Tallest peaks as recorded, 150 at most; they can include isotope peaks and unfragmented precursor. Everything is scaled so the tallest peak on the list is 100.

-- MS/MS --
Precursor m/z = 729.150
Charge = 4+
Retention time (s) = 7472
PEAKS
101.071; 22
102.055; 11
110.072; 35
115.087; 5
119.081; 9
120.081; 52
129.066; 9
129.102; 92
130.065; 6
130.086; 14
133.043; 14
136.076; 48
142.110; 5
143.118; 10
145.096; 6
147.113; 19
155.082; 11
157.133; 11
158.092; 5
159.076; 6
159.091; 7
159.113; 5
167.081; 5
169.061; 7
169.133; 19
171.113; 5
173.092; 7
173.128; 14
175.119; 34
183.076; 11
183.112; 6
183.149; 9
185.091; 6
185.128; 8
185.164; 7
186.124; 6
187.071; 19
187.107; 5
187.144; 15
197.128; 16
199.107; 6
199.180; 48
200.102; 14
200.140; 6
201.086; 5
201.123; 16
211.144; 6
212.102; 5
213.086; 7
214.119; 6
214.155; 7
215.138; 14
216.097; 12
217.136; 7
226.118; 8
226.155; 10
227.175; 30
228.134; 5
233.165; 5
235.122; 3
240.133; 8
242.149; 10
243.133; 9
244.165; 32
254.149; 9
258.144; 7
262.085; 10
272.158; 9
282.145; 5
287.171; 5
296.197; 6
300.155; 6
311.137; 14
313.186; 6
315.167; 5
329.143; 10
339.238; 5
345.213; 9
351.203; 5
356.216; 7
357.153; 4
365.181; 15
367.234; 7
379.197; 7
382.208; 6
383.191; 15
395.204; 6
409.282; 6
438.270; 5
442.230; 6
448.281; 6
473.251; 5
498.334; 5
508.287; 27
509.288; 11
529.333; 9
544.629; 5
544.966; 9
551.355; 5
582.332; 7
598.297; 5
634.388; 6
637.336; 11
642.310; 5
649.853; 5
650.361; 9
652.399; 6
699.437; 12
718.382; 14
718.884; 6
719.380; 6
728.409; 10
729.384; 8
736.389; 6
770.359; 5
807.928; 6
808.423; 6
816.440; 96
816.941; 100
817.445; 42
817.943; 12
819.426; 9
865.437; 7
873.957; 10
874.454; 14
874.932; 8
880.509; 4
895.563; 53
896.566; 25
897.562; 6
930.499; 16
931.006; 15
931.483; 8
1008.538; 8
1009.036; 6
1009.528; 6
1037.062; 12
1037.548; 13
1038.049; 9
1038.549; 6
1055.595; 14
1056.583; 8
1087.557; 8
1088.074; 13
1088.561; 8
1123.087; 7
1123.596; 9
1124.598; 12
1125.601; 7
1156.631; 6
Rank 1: LLEAQIATGGVIDPVHSHRVPVDVAYR isolated at M+1
Est. probability: 90%
Modifications: none; Chemical formula: C130H210N38O38; Explained intensity: 41%; Observed mass: 2912.571 Da (M+1 peak); Residues the ladder does not order: A4-I6, A7-T8, G10-V11, P14-V15, S17-V20, P21-D23, V24-Y26
Peak assignments: y1 = 175.119, y4 = 508.287, y7 = 819.426, y11²⁺ = 649.853, y12²⁺ = 718.382, y14²⁺ = 816.440, y14³⁺ = 544.629, y15²⁺ = 873.957, y16²⁺ = 930.499, y18²⁺ = 1008.538, y19²⁺ = 1037.062, y21²⁺ = 1123.087, b2 = 227.175, b3 = 356.216, y1-NH3 = 158.092, y9-H2O = 1056.583, y14-NH3²⁺ = 807.928, y15-NH3²⁺ = 865.437, a2 = 199.180, int(GGV) = 214.119, int(TGG) = 216.097, int(VPV) = 296.197, int(EAQ-H2O) = 311.137, int(AQI) = 313.186, int(TGGV) = 315.167, int(EAQ) = 329.143, int(LEAQ) = 442.230, imm Q = 101.071, imm E = 102.055, imm H = 110.072, imm Y = 136.076, y4 iso1 = 509.288, y14³⁺ iso1 = 544.966, y12²⁺ iso1 = 718.884, y12²⁺ iso2 = 719.380, y14-NH3²⁺ iso1 = 808.423, y14²⁺ iso1 = 816.941, y14²⁺ iso2 = 817.445, y14²⁺ iso3 = 817.943, y15²⁺ iso1 = 874.454, y16²⁺ iso1 = 931.006, y18²⁺ iso1 = 1009.036, y21²⁺ iso1 = 1123.596

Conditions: The specimen is from Homo sapiens. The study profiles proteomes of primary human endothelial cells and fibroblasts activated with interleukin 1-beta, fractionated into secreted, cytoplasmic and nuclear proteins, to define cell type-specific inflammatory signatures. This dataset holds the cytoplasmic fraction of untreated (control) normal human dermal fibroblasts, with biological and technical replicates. Conditions of this sample: material: primary fibroblasts; treatment: untreated control; extract: cytoplasmic fraction; method: LC-MS/MS data-dependent, Q Exactive, label-free. The digesting enzyme was trypsin. Fragmentation = HCD.